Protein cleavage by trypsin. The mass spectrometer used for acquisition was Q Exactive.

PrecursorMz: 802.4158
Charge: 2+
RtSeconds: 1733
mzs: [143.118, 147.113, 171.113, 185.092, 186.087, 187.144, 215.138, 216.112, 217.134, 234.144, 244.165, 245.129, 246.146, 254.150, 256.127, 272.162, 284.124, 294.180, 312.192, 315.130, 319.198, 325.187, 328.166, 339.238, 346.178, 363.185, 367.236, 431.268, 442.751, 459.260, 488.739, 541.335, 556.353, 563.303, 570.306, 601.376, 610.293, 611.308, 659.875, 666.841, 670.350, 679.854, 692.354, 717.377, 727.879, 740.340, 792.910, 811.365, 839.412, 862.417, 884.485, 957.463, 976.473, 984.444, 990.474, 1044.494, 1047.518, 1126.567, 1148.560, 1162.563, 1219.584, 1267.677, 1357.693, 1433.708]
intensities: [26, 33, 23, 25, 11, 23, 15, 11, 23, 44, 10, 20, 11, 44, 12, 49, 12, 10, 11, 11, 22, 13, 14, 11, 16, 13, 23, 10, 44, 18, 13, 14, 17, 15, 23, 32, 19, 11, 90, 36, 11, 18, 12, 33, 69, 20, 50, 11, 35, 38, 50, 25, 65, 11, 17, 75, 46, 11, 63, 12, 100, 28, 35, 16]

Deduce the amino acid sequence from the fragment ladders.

The uncharged mass of the precursor at m/z 802.4158 (2+) is 1602.817 Da.

Here is the y series, read from the C-terminus and starting from water plus a proton (19.018):
y1 147.113: +128.095 = K
y3 319.198: +172.085 = tentatively A + T, order unknown
y5 611.308: +292.110 = tentatively E + Y, order unknown
y6 740.340: +129.032 = E
y7 839.412: +99.072 = V
y8 976.473: +137.061 = H
y9 1047.518: +71.045 = A
y10 1148.560: +101.042 = T
y11 1219.584: +71.024 = A
y13 1433.708: +214.124 = tentatively L/I + T, order unknown
Last y ion to whole peptide (MH+): 170.12 = tentatively A + V, or G + L/I, order unknown

In the b series, reading runs from the N-terminus and begins at a proton (1.007):
b2 171.113: +170.106 = tentatively A + V, or G + L/I, order unknown
b3 272.162: +101.049 = T

Joining the ladders at b 272.162 and y 1219.584: 113.09 = L/I

The steps fix (170.106 Da)TLATAHVE(292.110 Da)(172.085 Da)K, where a mass stands for residues that they leave open. Any L could be I.

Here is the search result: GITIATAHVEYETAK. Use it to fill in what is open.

GI weighs 170.106, for the gap of 170.106.
YE weighs 292.106, for the gap of 292.110.
TA weighs 172.085, for the gap of 172.085.
Peptide mass: 1602.825 Da (calculated).

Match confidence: secure
Assignments: 1219.584 y11; 976.473 y8; 1148.560 y10; 272.162 b3; 1047.518 y9; 254.150 b3-H2O; 666.841 y12(2+); 839.412 y7; 717.377 y13(2+); 147.113 y1; 143.118 a2; 171.113 b2; 367.236 b4-H2O; 319.198 y3; 740.340 y6; 610.293 y11(2+); 1433.708 y13; 488.739 y8(2+); 611.308 y5; 244.165 a3